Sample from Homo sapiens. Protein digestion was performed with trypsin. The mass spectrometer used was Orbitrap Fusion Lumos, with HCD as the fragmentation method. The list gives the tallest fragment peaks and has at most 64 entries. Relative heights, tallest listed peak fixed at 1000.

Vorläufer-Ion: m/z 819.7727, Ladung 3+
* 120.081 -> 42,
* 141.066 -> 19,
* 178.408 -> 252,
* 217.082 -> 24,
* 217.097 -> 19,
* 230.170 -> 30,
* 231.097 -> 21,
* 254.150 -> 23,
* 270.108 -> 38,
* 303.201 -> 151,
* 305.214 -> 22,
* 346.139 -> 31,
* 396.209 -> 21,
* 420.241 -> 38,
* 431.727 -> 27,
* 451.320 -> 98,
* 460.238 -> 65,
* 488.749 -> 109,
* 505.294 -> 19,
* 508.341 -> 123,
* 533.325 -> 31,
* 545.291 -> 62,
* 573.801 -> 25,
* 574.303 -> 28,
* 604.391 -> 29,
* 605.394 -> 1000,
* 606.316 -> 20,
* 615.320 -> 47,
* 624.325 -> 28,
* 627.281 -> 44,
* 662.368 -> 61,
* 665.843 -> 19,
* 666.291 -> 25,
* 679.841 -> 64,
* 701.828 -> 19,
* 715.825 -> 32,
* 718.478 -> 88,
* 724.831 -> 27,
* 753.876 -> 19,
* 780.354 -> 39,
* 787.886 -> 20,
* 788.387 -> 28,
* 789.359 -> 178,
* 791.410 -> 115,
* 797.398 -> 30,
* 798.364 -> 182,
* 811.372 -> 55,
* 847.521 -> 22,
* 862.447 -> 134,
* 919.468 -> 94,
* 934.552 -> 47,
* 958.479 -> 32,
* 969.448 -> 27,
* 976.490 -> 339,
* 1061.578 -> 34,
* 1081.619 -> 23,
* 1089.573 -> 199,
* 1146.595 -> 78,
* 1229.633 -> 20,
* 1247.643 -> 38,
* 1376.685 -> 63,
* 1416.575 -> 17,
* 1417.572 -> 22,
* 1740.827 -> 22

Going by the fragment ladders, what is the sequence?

Precursor m/z 819.7727, charge 3+, neutral mass 2456.296 Da.

y ladder, starting at 19.018 for water plus a proton, read from the C-terminus:
y1 451.320: +432.302 = K(+304.21)
y2 508.341: +57.021 = G
y3 605.394: +97.053 = P
y4 718.478: +113.084 = L/I
y5 847.521: +129.043 = E
y6 934.552: +87.031 = S
y7 1081.619: +147.067 = F
Delta mass, final y ion to intact peptide (MH+): 1375.68 = a gap, left open

From a start of one proton (1.007), the b ions read from the N-terminal end:
b1 420.241: +419.234 = D with the terminal +304.21
b2 533.325: +113.084 = L/I
b3 662.368: +129.043 = E
b4 791.410: +129.042 = E
b5 862.447: +71.037 = A
b6 919.468: +57.021 = G
b7 976.490: +57.022 = G
b8 1089.573: +113.083 = L/I
b9 1146.595: +57.022 = G
b10 1247.643: +101.048 = T
b11 1376.685: +129.042 = E

The matched peptide reads (+304.21)-DLEEAGGLGTEFSELPGK(+304.21) and has a calculated mass of 2456.293 Da. These steps cannot tell L from I.

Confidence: 99%
Assigned peaks:
120.081 → F immonium
217.082 → int SE
231.097 → int TE
303.201 → y3²⁺
305.214 → intact tag
420.241 → b1
451.320 → y1
508.341 → y2
533.325 → b2
605.394 → y3
662.368 → b3
718.478 → y4
791.410 → b4
847.521 → y5
862.447 → b5
919.468 → b6
934.552 → y6
958.479 → b7-H2O
976.490 → b7
1061.578 → a8
1081.619 → y7
1089.573 → b8
1146.595 → b9
1229.633 → b10-H2O
1247.643 → b10
1376.685 → b11